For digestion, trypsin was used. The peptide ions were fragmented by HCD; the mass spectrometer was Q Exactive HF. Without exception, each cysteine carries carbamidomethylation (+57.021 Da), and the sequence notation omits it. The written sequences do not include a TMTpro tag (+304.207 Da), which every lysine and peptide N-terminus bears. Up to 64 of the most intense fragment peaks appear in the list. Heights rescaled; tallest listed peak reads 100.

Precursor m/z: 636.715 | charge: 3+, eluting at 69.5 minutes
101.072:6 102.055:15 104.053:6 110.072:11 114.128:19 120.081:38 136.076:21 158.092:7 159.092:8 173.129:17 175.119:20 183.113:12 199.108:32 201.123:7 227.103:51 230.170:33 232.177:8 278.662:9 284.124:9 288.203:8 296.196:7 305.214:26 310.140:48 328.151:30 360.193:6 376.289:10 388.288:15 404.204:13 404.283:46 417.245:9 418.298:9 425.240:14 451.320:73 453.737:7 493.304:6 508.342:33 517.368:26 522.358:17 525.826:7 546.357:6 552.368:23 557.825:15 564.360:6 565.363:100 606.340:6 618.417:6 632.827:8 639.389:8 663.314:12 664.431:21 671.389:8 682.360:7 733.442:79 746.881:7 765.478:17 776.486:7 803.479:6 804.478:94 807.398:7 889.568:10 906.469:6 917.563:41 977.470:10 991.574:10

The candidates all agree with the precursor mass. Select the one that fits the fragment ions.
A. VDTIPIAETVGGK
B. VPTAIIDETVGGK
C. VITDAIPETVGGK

Candidate C: VITDAIPETVGGK.

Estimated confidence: confident
Explained peaks:
102.06	imm(E)
173.13	TV-CO internal
183.11	TV-H2O internal
199.11	PE-CO internal
201.12	TV internal
227.10	PE internal
305.21	intact tag
310.14	PET-H2O internal
328.15	PET internal
376.29	a1
404.28	b1
451.32	y1
508.34	y2
517.37	b2
565.36	y3
618.42	b3
664.43	y4
733.44	b4
765.48	y5
776.49	a5
804.48	b5
889.57	a6
917.56	b6
991.57	y7